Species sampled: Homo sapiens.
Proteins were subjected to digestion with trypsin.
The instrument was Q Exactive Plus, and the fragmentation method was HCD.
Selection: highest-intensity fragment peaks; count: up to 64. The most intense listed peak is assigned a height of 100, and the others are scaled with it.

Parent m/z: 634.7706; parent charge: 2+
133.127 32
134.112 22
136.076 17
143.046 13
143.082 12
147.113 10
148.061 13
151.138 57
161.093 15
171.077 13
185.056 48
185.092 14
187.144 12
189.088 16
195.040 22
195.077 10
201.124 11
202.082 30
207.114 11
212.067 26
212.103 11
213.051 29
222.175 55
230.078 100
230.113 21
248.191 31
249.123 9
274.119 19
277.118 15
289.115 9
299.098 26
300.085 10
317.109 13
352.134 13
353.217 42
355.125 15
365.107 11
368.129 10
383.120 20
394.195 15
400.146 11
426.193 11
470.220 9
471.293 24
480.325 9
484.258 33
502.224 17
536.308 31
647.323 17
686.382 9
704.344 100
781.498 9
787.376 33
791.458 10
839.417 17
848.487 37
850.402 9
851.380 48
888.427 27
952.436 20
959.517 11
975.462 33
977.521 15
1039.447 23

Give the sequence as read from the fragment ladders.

Precursor at m/z 634.7706 and 2+, hence neutral mass 1267.527 Da.

Reading from the C-terminal end, the y series starts at water plus a proton (19.018):
y1 151.138: +132.120 = K(+4.03)
y2 222.175: +71.037 = A
y3 353.217: +131.042 = M
y4 484.258: +131.041 = M
y5 647.323: +163.065 = Y
y6 704.344: +57.021 = G
y7 851.380: +147.036 = M(+15.99)
Final y -> MH+: 417.15 = a gap of unknown composition

b ions, from the N-terminus, starting at a proton (1.007):
b2 230.078: +229.071 = tentatively D + N, order unknown
b3 317.109: +87.031 = S

From b 317.109, y 851.380 and the neutral mass: 101.05 = T

Partial sequence: {229.071}STM[Oxidation]GYMMAK[Label:2H(4)].

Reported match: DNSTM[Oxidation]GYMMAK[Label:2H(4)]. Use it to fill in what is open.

DN weighs 229.070, for the gap of 229.071.
Peptide mass: 1267.518 Da (calculated).

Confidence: 99%
Fragment ions:
m/z 133.127: y1-H2O
m/z 134.112: y1-NH3
m/z 136.076: Imm-Y
m/z 151.138: y1
m/z 161.093: ST-CO internal
m/z 171.077: ST-H2O internal
m/z 189.088: ST internal
m/z 202.082: a2
m/z 212.067: b2-H2O
m/z 213.051: b2-NH3
m/z 222.175: y2
m/z 230.078: b2
m/z 289.115: a3
m/z 299.098: b3-H2O
m/z 300.085: b3-NH3
m/z 317.109: b3
m/z 352.134: GYM internal
m/z 353.217: y3
m/z 368.129: M[Oxidation]GY internal
m/z 394.195: y7-CH4SO++
m/z 400.146: b4-H2O
m/z 426.193: y7++
m/z 484.258: y4
m/z 647.323: y5
m/z 704.344: y6
m/z 787.376: y7-CH4SO
m/z 851.380: y7
m/z 888.427: y8-CH4SO
m/z 975.462: y9-CH4SO